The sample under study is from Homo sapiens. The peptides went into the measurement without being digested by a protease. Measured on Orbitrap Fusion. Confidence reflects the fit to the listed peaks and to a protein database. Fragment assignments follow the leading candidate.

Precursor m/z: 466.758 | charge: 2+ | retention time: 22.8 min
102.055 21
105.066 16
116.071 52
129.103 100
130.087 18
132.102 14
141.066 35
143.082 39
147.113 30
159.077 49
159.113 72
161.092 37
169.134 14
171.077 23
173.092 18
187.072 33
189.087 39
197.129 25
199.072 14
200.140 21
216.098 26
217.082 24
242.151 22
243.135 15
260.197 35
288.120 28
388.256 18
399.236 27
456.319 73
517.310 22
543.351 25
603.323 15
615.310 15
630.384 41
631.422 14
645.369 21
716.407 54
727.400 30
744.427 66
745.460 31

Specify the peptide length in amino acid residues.
9 residues in total.

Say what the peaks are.
129.103 y1-18; 130.087 y1-17; 147.113 y1; 161.092 a2; 171.077 b2-18; 189.087 b2; 260.197 y2; 456.319 y4; 543.351 y5; 630.384 y6; 727.400 y7-17; 744.427 y7

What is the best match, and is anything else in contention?
STNSSPVLK, 0.99

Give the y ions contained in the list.
y1, y2, y4, y5, y6 and y7.

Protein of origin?
Separin (ESPL1, Q14674), residues 1122 to 1130.

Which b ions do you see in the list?
b2.